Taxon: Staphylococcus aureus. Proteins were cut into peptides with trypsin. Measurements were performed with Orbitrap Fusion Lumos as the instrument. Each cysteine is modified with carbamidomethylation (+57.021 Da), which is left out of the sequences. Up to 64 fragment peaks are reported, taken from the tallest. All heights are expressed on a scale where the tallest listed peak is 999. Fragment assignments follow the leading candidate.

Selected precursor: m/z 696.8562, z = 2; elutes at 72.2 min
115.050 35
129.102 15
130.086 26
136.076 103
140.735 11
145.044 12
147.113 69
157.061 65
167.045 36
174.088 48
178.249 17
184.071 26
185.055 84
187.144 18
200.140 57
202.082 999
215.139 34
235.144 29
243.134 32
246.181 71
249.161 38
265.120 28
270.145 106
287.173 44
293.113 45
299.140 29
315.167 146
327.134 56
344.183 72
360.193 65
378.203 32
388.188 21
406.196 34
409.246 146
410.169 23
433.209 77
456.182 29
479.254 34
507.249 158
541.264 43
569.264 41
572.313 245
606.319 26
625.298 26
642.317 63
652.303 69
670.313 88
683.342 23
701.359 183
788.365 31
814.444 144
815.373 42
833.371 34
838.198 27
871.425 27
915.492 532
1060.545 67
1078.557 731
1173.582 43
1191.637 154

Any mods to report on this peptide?
No, none to report.

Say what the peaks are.
y1-18 129.102; y1-17 130.086; Imm-Y 136.076; y1 147.113; a2 174.088; b2-18 184.071; b2-17 185.055; internal TL-28 187.144; b2 202.082; internal TL 215.139; internal LE 243.134; y2 246.181; internal YT 265.120; a3 287.173; internal EY 293.113; internal YY-28 299.140; b3 315.167; internal YY 327.134; internal TLE 344.183; internal IYT-18 360.193; internal IYT 378.203; y3 409.246; internal EYY 456.182; internal YTLE 507.249; internal LEYY 569.264; y4 572.313; y5-18 683.342; y5 701.359; y6 814.444; y7 915.492; y8-18 1060.545; y8 1078.557; y9 1191.637

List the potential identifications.
SNIYTLEYYVK (0.99)

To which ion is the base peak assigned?
Ion b2 is the peak at m/z 202.082: the first 2 residues (SN), charge 1+.